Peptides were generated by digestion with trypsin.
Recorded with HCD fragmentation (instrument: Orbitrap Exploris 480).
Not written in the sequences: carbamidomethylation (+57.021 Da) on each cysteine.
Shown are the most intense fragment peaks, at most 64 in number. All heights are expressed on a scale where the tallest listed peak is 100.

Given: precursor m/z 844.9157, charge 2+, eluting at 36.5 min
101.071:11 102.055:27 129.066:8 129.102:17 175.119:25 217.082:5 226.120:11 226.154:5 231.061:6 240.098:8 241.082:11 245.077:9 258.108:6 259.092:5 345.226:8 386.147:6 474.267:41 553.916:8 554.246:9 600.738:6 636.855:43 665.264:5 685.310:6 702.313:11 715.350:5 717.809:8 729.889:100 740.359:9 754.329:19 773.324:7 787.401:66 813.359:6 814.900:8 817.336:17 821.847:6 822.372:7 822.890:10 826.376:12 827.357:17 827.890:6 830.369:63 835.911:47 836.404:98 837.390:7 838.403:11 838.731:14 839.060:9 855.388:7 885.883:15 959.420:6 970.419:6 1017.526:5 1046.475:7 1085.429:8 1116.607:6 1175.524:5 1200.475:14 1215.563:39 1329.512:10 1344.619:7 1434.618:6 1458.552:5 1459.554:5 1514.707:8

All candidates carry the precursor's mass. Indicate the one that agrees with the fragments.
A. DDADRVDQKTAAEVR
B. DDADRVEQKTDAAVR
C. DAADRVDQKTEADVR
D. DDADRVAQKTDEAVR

Answer: D
The counts of b and y ions that match are 10 for A, 10 for B, 4 for C and 12 for D.

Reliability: confident, 99%
What each peak is: 175.119 y(1)+, 345.226 y(3)+, 474.267 y(4)+, 1017.526 y(9)+, 1116.607 y(10)+, 636.855 y(11)++, 729.889 y(13)++, 787.401 y(14)++, 231.061 b(2)+, 1215.563 b(11)+, 1344.619 b(12)+, 1514.707 b(14)+, 835.911 precursor-H2O++, 836.404 precursor-NH3++, 217.082 int(TD), 245.077 int(DE), 101.071 Q immonium, 102.055 E immonium